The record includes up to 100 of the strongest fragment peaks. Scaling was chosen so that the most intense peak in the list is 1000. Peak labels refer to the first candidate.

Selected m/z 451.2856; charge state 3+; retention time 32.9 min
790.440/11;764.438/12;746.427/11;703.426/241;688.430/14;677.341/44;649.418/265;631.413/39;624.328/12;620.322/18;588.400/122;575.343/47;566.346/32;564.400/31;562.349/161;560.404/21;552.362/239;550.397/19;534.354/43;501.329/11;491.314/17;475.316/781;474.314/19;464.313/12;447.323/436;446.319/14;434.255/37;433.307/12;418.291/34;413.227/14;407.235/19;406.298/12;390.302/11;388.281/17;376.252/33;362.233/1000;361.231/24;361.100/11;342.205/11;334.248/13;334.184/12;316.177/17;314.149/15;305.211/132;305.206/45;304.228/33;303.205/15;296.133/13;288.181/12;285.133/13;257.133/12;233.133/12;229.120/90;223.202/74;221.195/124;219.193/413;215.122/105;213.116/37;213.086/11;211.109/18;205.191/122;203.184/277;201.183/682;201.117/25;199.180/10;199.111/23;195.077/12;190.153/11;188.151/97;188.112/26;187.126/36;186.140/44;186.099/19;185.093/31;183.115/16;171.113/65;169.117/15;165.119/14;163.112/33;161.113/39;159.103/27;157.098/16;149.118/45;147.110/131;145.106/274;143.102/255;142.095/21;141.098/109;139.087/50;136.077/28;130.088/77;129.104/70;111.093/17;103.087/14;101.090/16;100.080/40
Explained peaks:
185.093  DP-CO internal
213.086  DP internal
305.211  cleaved tag
362.233  b1
433.307  y1-H2O
447.323  a2
475.316  b2
534.354  y2-H2O
552.362  y2
560.404  a3
588.400  b3
631.413  y3-H2O
649.418  y3
703.426  b4
746.427  y4-H2O
764.438  y4
Best match: [iTRAQ8plex]-GIIDPTK[iTRAQ8plex] 0.95
Modifications: an iTRAQ 8-plex tag on the N-terminus and an iTRAQ 8-plex tag on K7
Calculated mass: 1350.8332 Da
Intensity explained: 43%
Bonds covered: 5 of 6
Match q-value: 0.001
Protein: 60 kDa heat shock protein, mitochondrial (HSPD1, P10809)
Organism: Homo sapiens
Measured neutral mass: 1350.835 Da
Order not shown by the fragments: T6-K7

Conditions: This sample is of Homo sapiens origin. Enzyme used for proteolysis: trypsin. Mass spectrometer used: TripleTOF 5600.